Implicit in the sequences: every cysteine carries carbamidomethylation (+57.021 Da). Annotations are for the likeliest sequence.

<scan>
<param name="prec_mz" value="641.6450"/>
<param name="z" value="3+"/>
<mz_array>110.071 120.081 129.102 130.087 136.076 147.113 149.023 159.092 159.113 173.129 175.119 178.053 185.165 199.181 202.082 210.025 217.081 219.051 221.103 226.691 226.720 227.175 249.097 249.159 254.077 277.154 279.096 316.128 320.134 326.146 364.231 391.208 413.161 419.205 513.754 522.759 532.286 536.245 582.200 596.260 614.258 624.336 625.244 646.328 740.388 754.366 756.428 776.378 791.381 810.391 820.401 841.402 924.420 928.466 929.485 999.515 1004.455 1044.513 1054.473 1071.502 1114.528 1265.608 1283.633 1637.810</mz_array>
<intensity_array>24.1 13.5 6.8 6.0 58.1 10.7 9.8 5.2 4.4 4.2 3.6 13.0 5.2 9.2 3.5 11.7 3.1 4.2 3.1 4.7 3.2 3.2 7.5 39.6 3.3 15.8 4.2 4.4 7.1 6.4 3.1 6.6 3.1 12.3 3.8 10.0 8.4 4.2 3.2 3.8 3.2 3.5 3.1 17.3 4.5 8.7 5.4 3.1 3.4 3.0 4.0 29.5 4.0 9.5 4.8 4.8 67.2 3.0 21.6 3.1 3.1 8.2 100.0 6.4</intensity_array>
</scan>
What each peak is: 147.11: y_1, 740.39: y_6, 928.47: y_8, 999.52: y_9, 1114.53: y_10, 249.10: b_2, 320.13: b_3, 419.21: b_4, 532.29: b_5, 646.33: b_6, 924.42: b_8, 129.10: y_1-18, 130.09: y_1-17, 791.38: b_7-18, 221.10: a_2, 391.21: a_4, 110.07: immonium H, 136.08: immonium Y
Peptide: (pyro)-QHAVINYDASTDEHLVK (0.99)
Error: -2.0 ppm | Intensity explained: 29% | Cleavages seen: 10 of 16 | Source protein: Centrosomal protein of 170 kDa (CEP170, Q5SW79) | Protein positions: 42-58 | Species: Homo sapiens | Measured neutral mass: 1921.913 Da

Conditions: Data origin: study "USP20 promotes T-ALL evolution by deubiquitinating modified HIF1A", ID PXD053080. The sample was obtained from Homo sapiens. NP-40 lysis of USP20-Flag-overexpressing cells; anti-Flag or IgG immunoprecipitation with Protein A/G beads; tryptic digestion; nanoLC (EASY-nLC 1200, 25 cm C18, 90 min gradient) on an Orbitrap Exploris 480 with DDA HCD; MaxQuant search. The sample: material: cell lysate immunoprecipitate; genotype: USP20-Flag overexpression; treatment: anti-Flag (USP20-Flag) pull-down. Protease used: trypsin. Instrument | Orbitrap Exploris 480. Processing: isotope clusters collapsed and converted to charge 1; other peaks left as measured.